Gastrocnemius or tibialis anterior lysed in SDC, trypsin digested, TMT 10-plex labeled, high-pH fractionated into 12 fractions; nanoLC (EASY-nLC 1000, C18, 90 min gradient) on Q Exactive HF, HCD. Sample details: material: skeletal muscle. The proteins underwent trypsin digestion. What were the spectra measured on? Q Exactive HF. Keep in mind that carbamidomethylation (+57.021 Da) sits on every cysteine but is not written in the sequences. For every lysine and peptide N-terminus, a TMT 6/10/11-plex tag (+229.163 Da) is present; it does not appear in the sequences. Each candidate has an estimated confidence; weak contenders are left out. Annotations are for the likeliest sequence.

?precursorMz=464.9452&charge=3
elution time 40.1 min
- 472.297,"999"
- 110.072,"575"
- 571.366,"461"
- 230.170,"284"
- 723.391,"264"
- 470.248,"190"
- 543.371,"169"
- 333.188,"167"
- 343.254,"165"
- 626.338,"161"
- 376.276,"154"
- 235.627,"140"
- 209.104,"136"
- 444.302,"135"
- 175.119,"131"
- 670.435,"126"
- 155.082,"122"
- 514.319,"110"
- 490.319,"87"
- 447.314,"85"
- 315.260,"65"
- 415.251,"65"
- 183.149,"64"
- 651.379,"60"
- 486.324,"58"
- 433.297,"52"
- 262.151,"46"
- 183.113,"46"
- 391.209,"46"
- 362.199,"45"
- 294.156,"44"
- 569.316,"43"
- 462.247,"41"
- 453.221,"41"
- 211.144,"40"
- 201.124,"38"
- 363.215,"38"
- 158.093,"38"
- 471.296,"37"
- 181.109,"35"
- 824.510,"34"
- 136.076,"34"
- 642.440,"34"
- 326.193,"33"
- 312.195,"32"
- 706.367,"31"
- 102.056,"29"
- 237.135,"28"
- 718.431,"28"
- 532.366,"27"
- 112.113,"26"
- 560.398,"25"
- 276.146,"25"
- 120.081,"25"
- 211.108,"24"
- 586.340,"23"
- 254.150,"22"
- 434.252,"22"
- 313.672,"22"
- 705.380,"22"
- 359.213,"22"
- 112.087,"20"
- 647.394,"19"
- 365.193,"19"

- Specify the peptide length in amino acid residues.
  It has 11 residues.

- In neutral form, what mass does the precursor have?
  Taking the proton mass 1.00728 off the m/z and then multiplying by 3 gives 1391.814 Da.

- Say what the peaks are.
  175.119 y1; 262.151 y2; 333.188 y3; 470.248 y4; 235.627 y4++; 569.316 y5; 626.338 y6; 313.672 y6++; 723.391 y7; 362.199 y7++; 343.254 b1; 472.297 b2; 571.366 b3; 670.435 b4; 824.510 b6; 158.093 y1-NH3; 453.221 y4-NH3; 705.380 y7-H2O; 706.367 y7-NH3; 315.260 a1; 444.302 a2; 543.371 a3; 642.440 a4; 155.082 internal-PG; 181.109 internal-HA-CO; 209.104 internal-HA; 237.135 internal-VH; 254.150 internal-VPG; 294.156 internal-GVH; 365.193 internal-GVHA; 391.209 internal-PGVH; 462.247 internal-PGVHA; 102.056 Imm-E; 110.072 Imm-H; 112.087 Imm-R-NH3; 230.170 tag ion

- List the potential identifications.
  1. LEVVPGVHASR, 0.99

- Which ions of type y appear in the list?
  y1, y2, y3, y4, y5, y6 and y7.

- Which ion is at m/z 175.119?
  m/z 175.119 is identified as y1, representing the last residue (R), charge 1+.